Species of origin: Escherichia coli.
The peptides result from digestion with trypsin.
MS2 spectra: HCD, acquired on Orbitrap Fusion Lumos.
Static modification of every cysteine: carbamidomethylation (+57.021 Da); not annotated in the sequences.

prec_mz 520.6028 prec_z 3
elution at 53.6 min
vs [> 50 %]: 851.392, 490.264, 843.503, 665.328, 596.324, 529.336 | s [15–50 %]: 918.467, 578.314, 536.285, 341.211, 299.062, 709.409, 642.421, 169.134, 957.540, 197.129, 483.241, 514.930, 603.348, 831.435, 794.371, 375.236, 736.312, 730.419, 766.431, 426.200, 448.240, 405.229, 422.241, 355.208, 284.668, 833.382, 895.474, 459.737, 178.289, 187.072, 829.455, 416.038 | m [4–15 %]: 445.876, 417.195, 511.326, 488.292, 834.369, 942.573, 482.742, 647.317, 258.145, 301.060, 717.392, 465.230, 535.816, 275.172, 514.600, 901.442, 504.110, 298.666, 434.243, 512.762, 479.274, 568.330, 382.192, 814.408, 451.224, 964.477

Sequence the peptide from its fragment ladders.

For precursor m/z 520.6028 and charge 3+: neutral mass 1558.787 Da.

y ladder from the C-terminus, baseline water + proton = 19.018:
y2 275.172: +256.154 = a gap that may be K + Q (this step gives no order)
y3 422.241: +147.069 = F
y4 536.285: +114.044 = N
y5 665.328: +129.043 = E
y6 794.371: +129.043 = E
y7 851.392: +57.021 = G
y8 964.477: +113.085 = L/I
Spacing between the final y ion and MH+: 595.32 = an open gap

Stepping through the b ions from the N-terminus, beginning from a proton (1.007):
b? 382.192: +381.185 = an open gap
b? 483.241: +101.049 = T
b? 596.324: +113.083 = L/I
b? 709.409: +113.085 = L/I
b? 766.431: +57.022 = G
b? 895.474: +129.043 = E

So far the sequence reads <gap 381.185>TLLGEENF<gap 256.154>, with masses in place of the unread parts. L is written for L/I.

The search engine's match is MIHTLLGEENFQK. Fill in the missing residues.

381.185: MIH, 381.183 by calculation
256.154: QK, 256.154 by calculation
Its calculated mass is 1558.781 Da, and the precursor gives 1558.787.

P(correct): 0.99
Peak assignments:
ion	m/z
internal-GE	187.07
y(2)-NH3	258.15
y(2)	275.17
b(5)^2	298.67
b(6)^2	355.21
b(3)	382.19
y(7)-H2O^2	417.20
y(3)	422.24
y(7)^2	426.20
b(8)^2	448.24
b(4)-H2O	465.23
y(8)^2	482.74
b(4)	483.24
b(9)^2	512.76
prec-H2O^3	514.60
prec-NH3^3	514.93
y(4)	536.29
a(5)	568.33
b(5)-H2O	578.31
b(5)	596.32
y(5)-H2O	647.32
y(5)	665.33
b(6)	709.41
b(7)	766.43
y(6)	794.37
y(7)-H2O	833.38
y(7)-NH3	834.37
y(7)	851.39
b(8)	895.47
y(8)	964.48
Further peaks fit a co-eluting peptide: KTVSIISGGNIDLSR/3 at m/z 520.63, with y(3) 375.24, y(4) 490.26, b(5) 529.34, y(5) 603.35, b(6) 642.42, y(6) 717.39, y(8) 831.44, y(9) 918.47, b(10) 957.54